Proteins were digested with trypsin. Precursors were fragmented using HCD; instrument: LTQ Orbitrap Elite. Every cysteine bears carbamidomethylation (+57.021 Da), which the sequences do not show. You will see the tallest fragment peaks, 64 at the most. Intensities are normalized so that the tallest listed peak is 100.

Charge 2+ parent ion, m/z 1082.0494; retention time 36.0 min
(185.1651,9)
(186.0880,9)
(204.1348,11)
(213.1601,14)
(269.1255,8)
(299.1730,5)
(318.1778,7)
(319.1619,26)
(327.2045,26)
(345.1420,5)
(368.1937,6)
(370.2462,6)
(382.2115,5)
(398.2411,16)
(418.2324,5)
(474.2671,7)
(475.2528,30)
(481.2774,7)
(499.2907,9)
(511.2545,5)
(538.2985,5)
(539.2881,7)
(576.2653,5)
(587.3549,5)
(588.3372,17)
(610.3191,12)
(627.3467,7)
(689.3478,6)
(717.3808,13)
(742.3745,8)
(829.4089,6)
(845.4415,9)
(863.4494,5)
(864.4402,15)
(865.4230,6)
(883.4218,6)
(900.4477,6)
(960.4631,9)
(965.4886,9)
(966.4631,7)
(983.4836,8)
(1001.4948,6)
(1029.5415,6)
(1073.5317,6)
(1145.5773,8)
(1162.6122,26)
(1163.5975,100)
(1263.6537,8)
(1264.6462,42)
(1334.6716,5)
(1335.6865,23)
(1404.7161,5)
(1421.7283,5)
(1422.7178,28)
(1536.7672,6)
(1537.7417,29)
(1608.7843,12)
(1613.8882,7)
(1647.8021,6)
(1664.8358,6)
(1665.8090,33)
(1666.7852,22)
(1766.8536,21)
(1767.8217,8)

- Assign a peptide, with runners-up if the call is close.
  VLNATGADSATPTTFELGVNGK [almost certain, 99%]

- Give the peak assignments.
  185.1651 a2, 204.1348 y2, 213.1601 b2, 299.1730 internal LNA, 318.1778 y3, 327.2045 b3, 345.1420 internal TGAD, 370.2462 a4, 398.2411 b4, 474.2671 y5, 481.2774 b5-H2O, 499.2907 b5, 538.2985 b6-H2O, 539.2881 b6-NH3, 576.2653 internal PTTFE, 587.3549 y6, 610.3191 b7-NH3, 627.3467 b7, 689.3478 internal PTTFEL, 742.3745 b8, 829.4089 b9, 845.4415 y8-H2O, 863.4494 y8, 883.4218 y18++, 900.4477 b10, 983.4836 b11-H2O, 1001.4948 b11, 1073.5317 prec-NH3++, 1145.5773 y11-NH3, 1162.6122 y11, 1263.6537 y12, 1404.7161 y14-NH3, 1421.7283 y14, 1536.7672 y15, 1647.8021 y17-NH3, 1664.8358 y17